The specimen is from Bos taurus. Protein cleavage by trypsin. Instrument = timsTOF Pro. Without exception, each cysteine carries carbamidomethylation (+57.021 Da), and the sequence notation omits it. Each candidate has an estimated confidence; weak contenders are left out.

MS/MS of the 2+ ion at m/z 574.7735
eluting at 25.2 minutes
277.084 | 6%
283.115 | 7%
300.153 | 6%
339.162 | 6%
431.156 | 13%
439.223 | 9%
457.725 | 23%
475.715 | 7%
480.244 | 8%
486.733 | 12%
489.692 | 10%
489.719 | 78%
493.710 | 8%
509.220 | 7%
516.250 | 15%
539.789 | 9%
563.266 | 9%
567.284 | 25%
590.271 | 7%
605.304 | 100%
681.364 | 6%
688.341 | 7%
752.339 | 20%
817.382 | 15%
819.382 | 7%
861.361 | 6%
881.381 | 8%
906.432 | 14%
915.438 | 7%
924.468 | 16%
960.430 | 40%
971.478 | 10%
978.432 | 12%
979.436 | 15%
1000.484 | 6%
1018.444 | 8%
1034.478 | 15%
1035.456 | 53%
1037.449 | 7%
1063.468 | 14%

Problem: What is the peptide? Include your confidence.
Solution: IGPEM(+15.99)PTMTR
Estimated probability: 0.99

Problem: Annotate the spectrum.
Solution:
605.304: y5
752.339: y6
881.381: y7
978.432: y8
489.719: y8++
1035.456: y9
688.341: y6-CH4SO
817.382: y7-CH4SO
960.430: y8-H2O
457.725: y8-CH4SO++
480.244: b5-CH4SO
277.084: internal EM(+15.99)
431.156: internal GPEM(+15.99)
979.436: y8 iso1

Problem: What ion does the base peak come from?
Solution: m/z 605.304 = y5; the last 5 residues (PTMTR), charge 1+.

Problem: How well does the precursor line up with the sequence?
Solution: Calc. m/z 574.7756, error -3.6 ppm.